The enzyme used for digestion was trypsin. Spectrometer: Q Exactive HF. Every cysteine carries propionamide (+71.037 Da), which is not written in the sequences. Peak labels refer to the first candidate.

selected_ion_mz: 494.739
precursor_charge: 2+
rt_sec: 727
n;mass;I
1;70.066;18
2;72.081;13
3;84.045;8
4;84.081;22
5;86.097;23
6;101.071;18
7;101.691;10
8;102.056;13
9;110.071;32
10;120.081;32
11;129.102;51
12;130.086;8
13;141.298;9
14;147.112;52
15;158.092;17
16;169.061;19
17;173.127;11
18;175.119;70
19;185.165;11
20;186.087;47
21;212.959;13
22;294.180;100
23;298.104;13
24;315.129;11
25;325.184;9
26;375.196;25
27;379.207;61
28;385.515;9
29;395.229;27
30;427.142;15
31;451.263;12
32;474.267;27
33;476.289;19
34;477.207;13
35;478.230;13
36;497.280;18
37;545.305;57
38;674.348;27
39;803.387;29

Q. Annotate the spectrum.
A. [(72.081, "Imm-V"), (84.045, "Imm-E-H2O"), (102.056, "Imm-E"), (158.092, "a2+"), (169.061, "b2-NH3+"), (175.119, "y1+"), (186.087, "b2+"), (298.104, "b3-NH3+"), (315.129, "b3+"), (375.196, "y3+"), (427.142, "b4-NH3+"), (474.267, "y4+"), (545.305, "y5+"), (674.348, "y6+"), (803.387, "y7+")]

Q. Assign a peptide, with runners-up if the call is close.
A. ANEEAVAER (confident, 99%)

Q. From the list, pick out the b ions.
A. b2 and b3.

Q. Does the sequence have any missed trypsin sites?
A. None.

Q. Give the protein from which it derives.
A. Zinc finger protein ZPR1 (ZNF259, Q2TBX0), residues 166 to 174; it is shared, with other genes numbering 1.

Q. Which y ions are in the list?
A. y1, y3, y4, y5, y6 and y7.